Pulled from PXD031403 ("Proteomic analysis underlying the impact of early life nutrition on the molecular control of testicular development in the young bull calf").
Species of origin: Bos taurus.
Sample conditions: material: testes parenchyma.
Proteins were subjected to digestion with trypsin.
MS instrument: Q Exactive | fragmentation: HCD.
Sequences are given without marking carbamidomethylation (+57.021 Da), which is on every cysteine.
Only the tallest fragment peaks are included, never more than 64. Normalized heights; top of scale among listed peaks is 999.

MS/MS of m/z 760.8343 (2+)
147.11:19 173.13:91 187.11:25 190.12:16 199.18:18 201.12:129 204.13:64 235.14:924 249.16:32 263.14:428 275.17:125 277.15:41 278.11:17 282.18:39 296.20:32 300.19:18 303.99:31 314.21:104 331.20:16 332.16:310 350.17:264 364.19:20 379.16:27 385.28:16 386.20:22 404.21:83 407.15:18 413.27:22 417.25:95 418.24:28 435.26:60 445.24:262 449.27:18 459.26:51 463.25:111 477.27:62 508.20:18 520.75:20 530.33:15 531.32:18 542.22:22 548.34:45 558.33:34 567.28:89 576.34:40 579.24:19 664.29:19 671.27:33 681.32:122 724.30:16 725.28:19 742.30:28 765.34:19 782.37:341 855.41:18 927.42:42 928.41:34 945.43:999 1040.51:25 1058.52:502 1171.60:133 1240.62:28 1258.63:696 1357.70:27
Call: MAFM(+15.99)VQSPM(+15.99)FDGK
P(correct): 70%
Runners-up: M(+15.99)AFM(+15.99)VQSPMFDGK (prob. 10%); M(+15.99)AFMVQSPM(+15.99)FDGK (prob. 10%)
These differ only in where the modification sits.
Source protein: Poly [ADP-ribose] polymerase (PARP1, A0A3Q1MVZ1); Location: 35-47
Labelled peaks (first sequence):
204.13,y2
187.11,y2-NH3
147.11,y1
724.30,b6
Likely co-fragmented peptide: YVSLIYTNYEAGK (2+), giving b2 263.14, y3 275.17, b3 350.17, y4 404.21, b4 463.25, y5 567.28, b5 576.34, y6 681.32, y7 782.37, y8 945.43, y9 1058.52, y10 1171.60, y11 1258.63, y12 1357.70